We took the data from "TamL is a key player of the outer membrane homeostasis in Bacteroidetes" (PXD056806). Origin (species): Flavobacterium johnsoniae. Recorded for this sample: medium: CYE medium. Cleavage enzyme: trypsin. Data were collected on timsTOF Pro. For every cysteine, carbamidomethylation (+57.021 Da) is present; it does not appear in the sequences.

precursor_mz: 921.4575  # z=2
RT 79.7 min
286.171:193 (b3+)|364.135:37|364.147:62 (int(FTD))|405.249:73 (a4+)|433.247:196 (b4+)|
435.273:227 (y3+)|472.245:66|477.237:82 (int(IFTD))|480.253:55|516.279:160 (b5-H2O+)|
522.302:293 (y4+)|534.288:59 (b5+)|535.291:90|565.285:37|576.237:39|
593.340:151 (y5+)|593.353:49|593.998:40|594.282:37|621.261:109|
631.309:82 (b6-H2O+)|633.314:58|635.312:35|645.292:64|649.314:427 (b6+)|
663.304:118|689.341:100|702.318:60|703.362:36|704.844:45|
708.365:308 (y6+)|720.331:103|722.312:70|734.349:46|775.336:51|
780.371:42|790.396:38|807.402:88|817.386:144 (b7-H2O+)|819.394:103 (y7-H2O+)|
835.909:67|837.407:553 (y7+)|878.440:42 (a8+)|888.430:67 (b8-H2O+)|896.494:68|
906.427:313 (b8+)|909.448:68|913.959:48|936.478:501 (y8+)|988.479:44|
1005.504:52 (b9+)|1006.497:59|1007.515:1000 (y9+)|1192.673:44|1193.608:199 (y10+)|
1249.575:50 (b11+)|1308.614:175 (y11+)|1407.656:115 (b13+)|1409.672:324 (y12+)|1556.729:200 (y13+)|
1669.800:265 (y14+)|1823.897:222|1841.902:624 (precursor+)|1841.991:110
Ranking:
* TAIFTDWAVEDASFLR, firm
Modified residues: none; Elemental formula: C85H124N20O26; Error: +0.5 ppm; Precursor neutral mass: 1840.900 Da